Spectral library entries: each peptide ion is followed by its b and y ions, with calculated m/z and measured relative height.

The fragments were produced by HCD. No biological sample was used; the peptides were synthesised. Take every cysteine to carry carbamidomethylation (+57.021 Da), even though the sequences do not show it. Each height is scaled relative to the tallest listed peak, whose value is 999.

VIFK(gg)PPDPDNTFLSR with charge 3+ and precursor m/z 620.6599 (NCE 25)
175.119	10	y1
213.160	220	b2
262.151	20	y2
360.228	20	b3
375.235	20	y3
475.241	100	y8++
522.303	40	y4
581.280	20	y10++
602.366	80	b4
623.351	20	y5
629.807	999	y11++
737.394	40	y6
750.876	160	y12++
824.410	210	y13++
852.421	20	y7
880.952	10	y14++
949.474	110	y8
1064.501	10	y9
1161.553	40	y10
1258.606	310	y11

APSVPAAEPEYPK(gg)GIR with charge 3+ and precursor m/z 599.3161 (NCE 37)
169.097	430	b2
175.119	100	y1
256.129	230	b3
288.203	20	y2
342.711	390	y5++
345.224	140	y3
355.198	100	b4
424.243	70	y6++
452.250	30	b5
523.287	70	b6
537.291	160	y8++
587.362	120	y4
594.325	50	b7
684.415	999	y5
721.375	30	y12++
723.367	90	b8
847.478	400	y6
949.463	30	b10
976.521	150	y7
1073.574	789	y8
1202.616	60	y9
1273.654	100	y10
1344.691	40	y11
1441.743	20	y12

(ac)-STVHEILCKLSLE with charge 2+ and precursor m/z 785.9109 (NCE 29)
148.060	150	y1
231.098	80	b2
261.145	310	y2
330.166	140	b3
348.177	110	y3
467.225	649	b4
589.356	250	y5
596.267	819	b5
612.326	609	b10++
621.332	889	y10++
655.842	999	b11++
670.866	110	y11++
709.352	939	b6
712.384	400	b12++
721.390	170	y12++
749.386	300	y6
822.436	809	b7
862.470	370	y7
975.554	380	y8
982.466	539	b8
1104.597	260	y9
1223.645	170	b10
1241.656	330	y10

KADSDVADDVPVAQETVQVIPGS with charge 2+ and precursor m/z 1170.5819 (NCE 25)
200.139	10	b2
260.124	849	y3
315.166	10	b3
373.208	220	y4
517.225	30	b5
600.335	60	y6
616.294	70	b6
687.331	60	b7
706.339	20	b14++
770.860	50	b15++
802.358	50	b8
821.384	90	b16++
870.918	90	b17++
917.385	90	b9
934.947	509	b18++
984.481	999	b19++
1016.453	659	b10
1041.023	519	b20++
1057.552	10	y10
1089.550	30	b21++
1212.574	80	b12
1283.611	50	b13
1324.711	60	y13
1411.670	20	b14

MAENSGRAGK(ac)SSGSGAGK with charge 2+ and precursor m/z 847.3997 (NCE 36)
147.113	300	y1
203.085	260	b2
204.134	999	y2
275.171	270	y3
332.127	70	b3
332.193	420	y4
419.225	140	y5
476.246	130	y6
650.310	130	y8
681.840	140	y15++
746.325	130	b7
1044.489	120	b10
1161.597	140	y13
1218.553	110	b12
1362.607	280	b14
1490.665	120	b16
1547.687	140	b17

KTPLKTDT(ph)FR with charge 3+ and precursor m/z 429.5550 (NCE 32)
175.119	761	y1
230.150	143	b2
322.187	999	y2
424.189	238	y6++
440.287	238	b4
529.258	381	y8++
719.276	428	y5
847.371	285	y6
960.455	143	y7

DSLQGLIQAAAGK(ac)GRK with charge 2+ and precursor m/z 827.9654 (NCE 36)
147.113	50	y1
203.066	130	b2
303.214	30	y2
316.150	90	b3
360.235	80	y3
444.209	30	b4
464.770	30	y9++
501.230	250	b5
521.312	20	y10++
587.362	180	y5
606.365	40	y12++
614.314	120	b6
658.399	230	y6
726.936	20	y14++
727.398	20	b7
729.437	380	y7
800.474	639	y8
928.532	999	y9
1041.616	739	y10
1154.700	160	y11
1211.722	659	y12
1339.781	160	y13

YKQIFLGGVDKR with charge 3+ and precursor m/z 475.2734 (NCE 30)
175.119	90	y1
209.624	60	y3++
287.669	100	y5++
292.166	130	b2
303.214	480	y2
316.180	200	y6++
372.722	140	y7++
418.241	110	y3
420.224	100	b3
446.256	170	y8++
502.798	50	y9++
517.309	100	y4
533.308	110	b4
566.827	180	y10++
574.331	190	y5
630.875	140	y11++
631.352	999	y6
680.377	190	b5
744.436	290	y7
891.505	200	y8

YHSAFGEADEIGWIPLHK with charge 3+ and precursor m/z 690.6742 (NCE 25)
147.113	70	y1
284.172	50	y2
301.130	360	b2
425.750	180	y7++
482.292	160	y8++
489.701	150	b9++
494.309	749	y4
554.223	250	b10++
606.267	120	b5
607.393	210	y5
610.765	60	b11++
732.315	170	b13++
792.331	130	b7
793.472	180	y6
850.493	999	y7
863.368	150	b8
885.446	490	y16++
963.577	110	y8
978.395	150	b9
1107.438	589	b10
1277.543	140	b12

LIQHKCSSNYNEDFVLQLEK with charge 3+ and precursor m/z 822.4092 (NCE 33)
147.113	588	y1
227.175	470	b2
276.155	235	y2
355.234	176	b3
389.239	470	y3
517.298	470	y4
616.298	118	b10++
630.382	999	y5
729.451	353	y6
795.354	470	b13++
876.519	588	y7
991.546	646	y8
1055.997	176	y17++
1068.526	235	b9
1120.589	411	y9
1234.631	235	y10